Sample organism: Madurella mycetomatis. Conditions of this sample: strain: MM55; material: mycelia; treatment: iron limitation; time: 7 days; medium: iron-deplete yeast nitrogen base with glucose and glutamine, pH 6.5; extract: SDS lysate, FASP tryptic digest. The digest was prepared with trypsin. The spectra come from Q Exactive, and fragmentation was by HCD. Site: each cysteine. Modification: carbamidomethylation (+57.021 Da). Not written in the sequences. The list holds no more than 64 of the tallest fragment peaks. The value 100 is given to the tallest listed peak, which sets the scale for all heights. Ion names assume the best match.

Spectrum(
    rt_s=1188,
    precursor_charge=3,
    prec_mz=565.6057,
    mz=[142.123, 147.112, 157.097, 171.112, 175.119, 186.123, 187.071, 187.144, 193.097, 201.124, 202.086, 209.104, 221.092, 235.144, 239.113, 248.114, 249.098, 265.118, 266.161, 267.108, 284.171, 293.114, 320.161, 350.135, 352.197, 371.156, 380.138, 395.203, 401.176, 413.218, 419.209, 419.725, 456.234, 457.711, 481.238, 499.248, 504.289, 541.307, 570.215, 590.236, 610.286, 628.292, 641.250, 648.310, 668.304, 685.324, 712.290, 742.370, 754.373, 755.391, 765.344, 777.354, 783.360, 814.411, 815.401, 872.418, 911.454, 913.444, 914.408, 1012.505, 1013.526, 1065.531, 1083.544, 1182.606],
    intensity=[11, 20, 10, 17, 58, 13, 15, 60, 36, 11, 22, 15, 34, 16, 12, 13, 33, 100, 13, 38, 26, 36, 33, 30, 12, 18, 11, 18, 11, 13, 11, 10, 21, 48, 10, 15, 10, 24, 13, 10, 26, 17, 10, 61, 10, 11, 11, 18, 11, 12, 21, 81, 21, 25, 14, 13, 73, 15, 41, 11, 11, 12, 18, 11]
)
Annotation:
ion	m/z
y1	147.11
y2	284.17
y3	413.22
y4	541.31
y7	814.41
y8	911.45
y8^2+	456.23
y9	1012.51
y10	1083.54
y11	1182.61
b2	293.11
b3	350.14
y2-H2O	266.16
y3-H2O	395.20
y5-NH3^2+	320.16
y10-H2O	1065.53
a2	265.12
internal PSAD	371.16
internal PSADK	499.25
internal PSADKE	628.29
Suggested sequence: YEGYVATPSADKEHK
Probability correct: 99%
Formula: C75H111N19O26 | Precursor error: +0.3 ppm | Matched intensity: 36% | Cleavages seen: 11 of 14 | From protein: Protein AIM2 (MMYC01_200887, A0A175WG84) | Species: Madurella mycetomatis | Precursor neutral mass: 1693.795 Da | Stretches of unproven order: Y1-E2, S9-D11